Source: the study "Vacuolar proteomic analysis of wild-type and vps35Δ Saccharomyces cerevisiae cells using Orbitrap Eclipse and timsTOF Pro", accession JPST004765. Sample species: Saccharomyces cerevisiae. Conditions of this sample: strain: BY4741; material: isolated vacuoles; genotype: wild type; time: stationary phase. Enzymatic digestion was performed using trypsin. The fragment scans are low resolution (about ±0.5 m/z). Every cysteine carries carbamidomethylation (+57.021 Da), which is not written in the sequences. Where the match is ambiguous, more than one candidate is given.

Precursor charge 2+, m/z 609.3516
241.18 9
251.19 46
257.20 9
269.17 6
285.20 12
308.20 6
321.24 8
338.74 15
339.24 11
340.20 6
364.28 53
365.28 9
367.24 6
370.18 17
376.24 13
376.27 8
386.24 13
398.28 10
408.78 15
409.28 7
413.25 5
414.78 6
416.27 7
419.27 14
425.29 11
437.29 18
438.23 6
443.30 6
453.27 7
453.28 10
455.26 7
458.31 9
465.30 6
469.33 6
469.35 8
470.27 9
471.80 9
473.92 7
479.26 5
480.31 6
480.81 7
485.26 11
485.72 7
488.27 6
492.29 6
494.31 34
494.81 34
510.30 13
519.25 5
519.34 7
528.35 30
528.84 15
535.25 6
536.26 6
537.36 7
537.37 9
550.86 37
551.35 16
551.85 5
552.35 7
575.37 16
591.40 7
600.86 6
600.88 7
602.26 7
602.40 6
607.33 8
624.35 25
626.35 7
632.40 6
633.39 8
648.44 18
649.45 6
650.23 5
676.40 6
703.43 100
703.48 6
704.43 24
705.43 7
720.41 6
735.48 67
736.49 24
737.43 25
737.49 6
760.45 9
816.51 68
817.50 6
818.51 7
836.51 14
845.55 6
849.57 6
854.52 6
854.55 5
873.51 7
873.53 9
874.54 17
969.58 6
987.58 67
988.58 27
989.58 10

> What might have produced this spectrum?
1) LHIPGGGALGNLV [0.99]

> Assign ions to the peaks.
- y_10, 854.52
- b_2, 251.19
- b_3, 364.28
- b_6, 575.37
- b_7, 632.40
- b_8, 703.43
- b_9, 816.51
- b_9^2, 408.78
- b_10, 873.53
- b_10^2, 437.29
- b_11, 987.58
- b_11^2, 494.31
- b_12^2, 550.86
- y_7-NH3, 626.35
- b_4-H2O, 443.30
- b_11-H2O, 969.58
- a_10, 845.55
- b_3 13C, 365.28
- b_9 13C, 817.50
- b_11 13C, 988.58

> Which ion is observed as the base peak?
m/z 703.43 is labelled b_8, which refers to the first 8 residues (LHIPGGGA), charge 1+.

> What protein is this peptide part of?
Long-chain-fatty-acid--CoA ligase 1 (FAA1, P30624), residues 403 to 415.

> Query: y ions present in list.
y10.

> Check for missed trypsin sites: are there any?
Zero missed sites.